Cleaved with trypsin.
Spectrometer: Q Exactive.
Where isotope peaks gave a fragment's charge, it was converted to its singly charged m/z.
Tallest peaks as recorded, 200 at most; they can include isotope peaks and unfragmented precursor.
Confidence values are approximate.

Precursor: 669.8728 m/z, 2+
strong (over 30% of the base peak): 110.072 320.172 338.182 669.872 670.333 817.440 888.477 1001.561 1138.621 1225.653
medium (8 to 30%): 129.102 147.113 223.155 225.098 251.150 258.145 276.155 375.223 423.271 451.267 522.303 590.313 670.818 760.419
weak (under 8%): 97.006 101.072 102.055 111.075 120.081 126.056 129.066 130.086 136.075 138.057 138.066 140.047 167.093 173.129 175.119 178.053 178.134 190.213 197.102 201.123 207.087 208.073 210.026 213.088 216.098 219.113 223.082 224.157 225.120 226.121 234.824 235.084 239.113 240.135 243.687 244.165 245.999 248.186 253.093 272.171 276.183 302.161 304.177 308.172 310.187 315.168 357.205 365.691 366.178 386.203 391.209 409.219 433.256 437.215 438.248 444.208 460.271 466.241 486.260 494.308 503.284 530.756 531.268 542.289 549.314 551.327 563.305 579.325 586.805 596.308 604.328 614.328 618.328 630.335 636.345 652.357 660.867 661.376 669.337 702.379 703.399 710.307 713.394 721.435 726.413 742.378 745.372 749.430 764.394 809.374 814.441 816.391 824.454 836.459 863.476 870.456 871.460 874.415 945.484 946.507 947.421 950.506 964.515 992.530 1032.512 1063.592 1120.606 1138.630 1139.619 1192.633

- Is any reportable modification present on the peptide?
  No, there is none to report.

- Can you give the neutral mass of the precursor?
  Result 1337.731 Da; calc: (m/z − 1.00728) × 2.

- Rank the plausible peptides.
  - ISHLAGGISQVEK 99%

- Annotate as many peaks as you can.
    888.477 y9
  1138.621 y11
  338.182 b3
  817.440 y8
  1001.561 y10
  669.872 prec^2+
  110.072 imm H
  1225.653 y12
  320.172 b3-18
  451.267 b4
  251.150 HL internal
  522.303 b5
  225.098 SH internal
  590.313 y5
  423.271 a4
  147.113 y1
  223.155 HL-28 internal
  276.155 y2
  258.145 y2-18
  375.223 y3
  129.102 y1-18
  760.419 y7
  409.219 y8^2+
  749.430 b8
  503.284 y4
  964.515 b10
  636.345 b7
  660.867 prec-18^2+
  130.086 y1-17
  1120.606 y11-18
  494.308 a5
  1063.592 b11
  703.399 y6
  1192.633 b12
  579.325 b6
  946.507 b10-18
  201.123 b2
  604.328 y12-18^2+
  433.256 b4-18
  216.098 SQ internal
  173.129 a2
  486.260 y4-17
  197.102 SH-28 internal
  444.208 SQVE internal
  207.087 SH-18 internal
  315.168 SQV internal
  836.459 b9
  102.055 imm E
  310.187 a3
  721.435 a8
  551.327 a6
  386.203 GISQ internal
  129.066 AG internal
  101.072 imm Q
  111.075 imm H 13C
  1139.619 y11 13C
  224.157 HL-28 internal 13C

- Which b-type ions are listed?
  b2, b3, b4, b5, b6, b7, b8, b9, b10, b11 and b12.

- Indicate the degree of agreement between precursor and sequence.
  Since the calculated m/z is 669.8724, the error works out to +0.5 ppm.